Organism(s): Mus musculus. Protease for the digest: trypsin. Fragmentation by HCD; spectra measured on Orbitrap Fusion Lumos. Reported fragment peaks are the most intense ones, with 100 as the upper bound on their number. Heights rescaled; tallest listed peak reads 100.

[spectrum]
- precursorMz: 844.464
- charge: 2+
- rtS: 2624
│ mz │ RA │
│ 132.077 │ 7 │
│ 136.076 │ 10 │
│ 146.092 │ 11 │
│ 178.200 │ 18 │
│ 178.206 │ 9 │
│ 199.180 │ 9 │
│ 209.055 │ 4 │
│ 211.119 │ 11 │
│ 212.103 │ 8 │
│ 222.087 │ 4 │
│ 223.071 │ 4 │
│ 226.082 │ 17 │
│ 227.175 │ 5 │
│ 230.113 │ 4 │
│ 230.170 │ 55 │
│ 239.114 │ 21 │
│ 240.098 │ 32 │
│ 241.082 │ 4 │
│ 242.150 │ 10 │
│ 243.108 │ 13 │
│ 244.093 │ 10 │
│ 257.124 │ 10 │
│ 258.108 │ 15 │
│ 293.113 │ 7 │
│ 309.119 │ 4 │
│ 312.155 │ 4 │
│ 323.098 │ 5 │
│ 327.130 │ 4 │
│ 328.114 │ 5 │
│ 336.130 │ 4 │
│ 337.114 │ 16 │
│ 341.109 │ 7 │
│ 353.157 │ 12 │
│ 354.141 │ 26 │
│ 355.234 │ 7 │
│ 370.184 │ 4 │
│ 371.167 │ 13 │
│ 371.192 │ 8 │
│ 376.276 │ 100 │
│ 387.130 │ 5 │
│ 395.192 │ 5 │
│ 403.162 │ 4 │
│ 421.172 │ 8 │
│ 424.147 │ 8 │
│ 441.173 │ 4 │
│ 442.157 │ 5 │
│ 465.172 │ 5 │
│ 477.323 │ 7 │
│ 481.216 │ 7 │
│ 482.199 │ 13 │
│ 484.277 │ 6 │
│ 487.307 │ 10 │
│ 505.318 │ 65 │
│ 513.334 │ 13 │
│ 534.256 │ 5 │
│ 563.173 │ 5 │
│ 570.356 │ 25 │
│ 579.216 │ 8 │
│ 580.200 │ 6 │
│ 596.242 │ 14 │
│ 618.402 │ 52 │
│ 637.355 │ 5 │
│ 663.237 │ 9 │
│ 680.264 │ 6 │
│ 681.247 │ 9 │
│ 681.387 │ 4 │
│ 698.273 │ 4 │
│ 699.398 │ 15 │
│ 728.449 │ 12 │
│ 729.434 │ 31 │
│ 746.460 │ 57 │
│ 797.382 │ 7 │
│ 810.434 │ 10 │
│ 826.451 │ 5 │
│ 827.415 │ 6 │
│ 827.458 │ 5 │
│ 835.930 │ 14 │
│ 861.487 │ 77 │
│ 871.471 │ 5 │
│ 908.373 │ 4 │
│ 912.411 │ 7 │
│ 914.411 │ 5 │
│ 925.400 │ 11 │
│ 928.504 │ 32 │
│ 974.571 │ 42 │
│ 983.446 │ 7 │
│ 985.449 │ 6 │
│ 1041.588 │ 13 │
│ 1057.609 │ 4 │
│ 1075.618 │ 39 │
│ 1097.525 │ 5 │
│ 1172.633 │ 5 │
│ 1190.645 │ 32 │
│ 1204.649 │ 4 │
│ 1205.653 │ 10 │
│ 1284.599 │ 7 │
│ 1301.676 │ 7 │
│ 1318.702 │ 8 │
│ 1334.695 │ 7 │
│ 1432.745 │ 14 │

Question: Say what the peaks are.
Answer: 376.28 y1 +K(+229.16) | 513.33 y2 +H | 570.36 y3 +G | 699.40 y4 +E | 827.46 y5 +Q | 928.50 y6 +T | 1041.59 y7 +I | 1204.65 y8 +Y | 227.18 b2 +IL | 355.23 b3 +Q | 484.28 b4 +E | 681.39 y4-H2O | 810.43 y5-NH3 | 199.18 a2 | 371.19 internal LQE | 403.16 internal QEY-H2O | 421.17 internal QEY | 534.26 internal LQEY | 136.08 Y immonium | 230.17 whole tag

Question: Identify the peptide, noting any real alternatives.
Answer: ILQEYITQEGHK(+229.16)
Assignment confidence: secure

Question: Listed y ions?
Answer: y1, y2, y3, y4, y5, y6, y7 and y8.

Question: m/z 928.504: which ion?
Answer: Assignment for m/z 928.504: y6, i.e. the last 6 residues (TQEGHK), charge 1+.

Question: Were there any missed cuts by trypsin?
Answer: The peptide contains none.